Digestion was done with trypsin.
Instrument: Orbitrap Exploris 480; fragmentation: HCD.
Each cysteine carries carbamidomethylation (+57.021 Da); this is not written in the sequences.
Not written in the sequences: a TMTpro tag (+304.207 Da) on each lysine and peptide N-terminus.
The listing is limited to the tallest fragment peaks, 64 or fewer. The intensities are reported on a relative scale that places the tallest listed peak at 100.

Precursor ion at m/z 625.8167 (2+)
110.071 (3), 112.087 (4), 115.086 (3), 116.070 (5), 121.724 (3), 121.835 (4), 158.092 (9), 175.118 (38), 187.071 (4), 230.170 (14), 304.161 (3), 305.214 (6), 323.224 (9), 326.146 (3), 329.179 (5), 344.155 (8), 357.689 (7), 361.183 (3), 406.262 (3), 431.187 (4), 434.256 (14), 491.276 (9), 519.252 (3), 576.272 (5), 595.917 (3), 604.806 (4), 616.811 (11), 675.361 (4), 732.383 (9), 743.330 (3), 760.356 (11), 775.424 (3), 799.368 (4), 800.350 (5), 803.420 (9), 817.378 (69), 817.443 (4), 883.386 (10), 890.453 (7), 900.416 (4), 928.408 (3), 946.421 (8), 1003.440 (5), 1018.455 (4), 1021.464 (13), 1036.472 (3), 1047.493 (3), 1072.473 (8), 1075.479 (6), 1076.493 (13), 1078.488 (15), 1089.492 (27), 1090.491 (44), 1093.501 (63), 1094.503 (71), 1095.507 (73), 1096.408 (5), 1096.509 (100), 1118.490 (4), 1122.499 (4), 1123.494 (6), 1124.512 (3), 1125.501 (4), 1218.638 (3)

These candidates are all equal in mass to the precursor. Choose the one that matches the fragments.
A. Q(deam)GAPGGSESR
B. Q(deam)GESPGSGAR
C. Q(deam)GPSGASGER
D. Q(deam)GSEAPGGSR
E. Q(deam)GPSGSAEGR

C
b and y ions matched to peaks: 5 for A, 5 for B, 13 for C, 5 for D and 11 for E.

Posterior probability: 0.99
Peak assignments: 817.378 -> y9, 175.118 -> y1, 434.256 -> b1, 760.356 -> y8, 616.811 -> prec-18(2+), 732.383 -> b5, 803.420 -> b6, 158.092 -> y1-17, 491.276 -> b2, 344.155 -> y3-17, 890.453 -> b7, 305.214 -> whole tag, 800.350 -> y9-17, 576.272 -> y6, 799.368 -> y9-18, 675.361 -> b4, 112.087 -> R-17 immonium, 431.187 -> y4-17, 775.424 -> a6, 361.183 -> y3, 519.252 -> y5, 304.161 -> y2, 406.262 -> a1, 743.330 -> y8-17